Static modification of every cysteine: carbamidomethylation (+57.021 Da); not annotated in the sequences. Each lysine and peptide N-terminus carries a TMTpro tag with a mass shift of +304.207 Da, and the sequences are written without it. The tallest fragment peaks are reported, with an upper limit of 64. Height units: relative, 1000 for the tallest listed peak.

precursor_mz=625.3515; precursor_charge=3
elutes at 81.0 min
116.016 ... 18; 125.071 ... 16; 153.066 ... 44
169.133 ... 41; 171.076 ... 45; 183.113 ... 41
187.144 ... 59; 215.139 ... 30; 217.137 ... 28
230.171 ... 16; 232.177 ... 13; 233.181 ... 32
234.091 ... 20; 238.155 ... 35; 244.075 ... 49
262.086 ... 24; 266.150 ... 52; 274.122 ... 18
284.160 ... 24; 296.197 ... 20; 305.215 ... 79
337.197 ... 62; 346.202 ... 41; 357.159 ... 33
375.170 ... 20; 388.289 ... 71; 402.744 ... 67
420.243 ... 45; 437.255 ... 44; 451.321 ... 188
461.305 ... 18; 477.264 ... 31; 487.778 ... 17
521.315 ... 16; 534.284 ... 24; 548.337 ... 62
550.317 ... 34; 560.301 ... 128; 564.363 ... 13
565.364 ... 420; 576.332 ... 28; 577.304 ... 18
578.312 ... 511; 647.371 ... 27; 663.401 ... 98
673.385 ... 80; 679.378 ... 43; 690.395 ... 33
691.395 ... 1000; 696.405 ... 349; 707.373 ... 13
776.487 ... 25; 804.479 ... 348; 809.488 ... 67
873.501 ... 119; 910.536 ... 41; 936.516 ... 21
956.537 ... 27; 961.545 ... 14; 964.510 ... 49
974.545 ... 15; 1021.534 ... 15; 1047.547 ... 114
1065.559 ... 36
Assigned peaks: 187.144 = int TI-CO | 215.139 = int TI | 234.091 = int CT-CO | 244.075 = int CT-H2O | 262.086 = int CT | 274.122 = int LC | 305.215 = whole tag | 357.159 = int LCT-H2O | 375.170 = int LCT | 420.243 = b1 | 451.321 = y1 | 477.264 = b2 | 548.337 = y2-NH3 | 550.317 = a3 | 560.301 = b3-H2O | 565.364 = y2 | 578.312 = b3 | 663.401 = a4 | 673.385 = b4-H2O | 679.378 = y3-NH3 | 690.395 = y9-H2O^2 | 691.395 = b4 | 696.405 = y3 | 776.487 = a5 | 804.479 = b5 | 809.488 = y4 | 910.536 = y5 | 936.516 = a6 | 964.510 = b6 | 1047.547 = b7-H2O | 1065.559 = b7
Peptide: DGTILCTLMNK (confidence 99%)
PTMs: only the fixed ones; Chemical formula: C68[13C]14H142N16[15N]4O24S2; Monoisotopic mass: 1873.0298 Da; Explained intensity: 79%; Measured neutral mass: 1873.033 Da

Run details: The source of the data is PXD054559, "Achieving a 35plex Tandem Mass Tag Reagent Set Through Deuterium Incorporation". Species of origin: Homo sapiens. Experimental condition: material: cells. Digestion of the proteins employed trypsin. Precursor fragmentation: HCD.